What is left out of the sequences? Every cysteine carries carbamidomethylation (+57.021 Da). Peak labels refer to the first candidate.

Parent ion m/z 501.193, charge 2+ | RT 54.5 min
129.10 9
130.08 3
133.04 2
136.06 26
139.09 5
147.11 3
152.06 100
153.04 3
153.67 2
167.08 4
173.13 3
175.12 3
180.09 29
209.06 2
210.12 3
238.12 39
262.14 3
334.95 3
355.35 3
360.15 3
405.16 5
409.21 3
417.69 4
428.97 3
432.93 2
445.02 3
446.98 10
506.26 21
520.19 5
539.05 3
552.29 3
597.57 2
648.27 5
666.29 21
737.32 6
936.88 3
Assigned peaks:
ion	m/z
y1 +K	147.11
y2 +D	262.14
y3 +F	409.21
y4 +P	506.26
y5 +C	666.29
y6 +A	737.32
y7(2+) +P	417.69
y1-H2O	129.10
y1-NH3	130.08
b2-H3PO4	167.08
b3-H3PO4	238.12
PFD internal	360.15
CPF internal	405.16
CPFD internal	520.19
C(cam) immonium	133.04
Interpretation: S[Phospho]PACPFDK
Assignment confidence: 99%
Next best: nothing close
Formula: C40H61N10O16PS
Calculated mass: 1000.3725 Da
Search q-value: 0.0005
Source protein: Transcription regulator protein BACH2 (BACH2, Q9BYV9)
Residues: 367-374
Organism: Homo sapiens

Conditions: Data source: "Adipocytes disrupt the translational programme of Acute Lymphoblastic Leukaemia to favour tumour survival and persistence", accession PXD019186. Derived from Homo sapiens. Conditions of this sample: strain: Nalm-6; material: leukaemia cells isolated from co-culture; health: acute lymphoblastic leukaemia; medium: RPMI 1640 with 10% FBS; extract: phosphopeptides (TiO2 enrichment). The peptides result from digestion with trypsin. Spectra from Q Exactive.